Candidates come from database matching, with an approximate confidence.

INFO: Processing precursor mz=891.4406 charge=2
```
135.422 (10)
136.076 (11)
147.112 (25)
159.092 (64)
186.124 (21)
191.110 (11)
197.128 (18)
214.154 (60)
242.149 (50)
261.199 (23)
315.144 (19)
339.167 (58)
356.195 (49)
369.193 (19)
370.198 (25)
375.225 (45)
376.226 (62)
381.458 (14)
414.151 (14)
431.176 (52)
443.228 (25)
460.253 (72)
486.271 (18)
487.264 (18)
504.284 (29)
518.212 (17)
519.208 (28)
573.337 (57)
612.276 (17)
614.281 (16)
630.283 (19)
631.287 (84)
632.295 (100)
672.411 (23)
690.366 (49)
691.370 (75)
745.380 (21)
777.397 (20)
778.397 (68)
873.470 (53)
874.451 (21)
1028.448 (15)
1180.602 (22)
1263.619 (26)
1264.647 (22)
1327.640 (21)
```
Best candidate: QLNVM(+15.99)DETYVINQAK
Probability correct: 99%
Other contenders: none
Mods: oxidation on M5
Chemical formula: C76H124N20O27S
Theoretical neutral mass: 1780.8666 Da
Error: +0.1 ppm
Share of listed intensity explained: 34%
Bonds covered: 8 of 14
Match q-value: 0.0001
Fragment matches:
ion	m/z
y1	147.112
y4	460.253
y5	573.337
y6	672.411
y10	1180.602
y11	1327.640
b2	242.149
b3	356.195
y4-NH3	443.228
b3-NH3	339.167
a2	214.154
internal-YVI	376.226
Imm-Y	136.076

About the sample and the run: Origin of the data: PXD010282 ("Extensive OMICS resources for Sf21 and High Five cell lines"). The study's record names Spodoptera frugiperda and Trichoplusia ni. Recorded for this sample: strain: High Five; material: cells; extract: tryptic peptides, high pH reversed-phase prefractionated; method: MaxQuant Andromeda peak list, HCD FTMS. The proteins underwent trypsin digestion. The peak lists were processed by MaxQuant, which moves fragments of known charge to their 1+ m/z.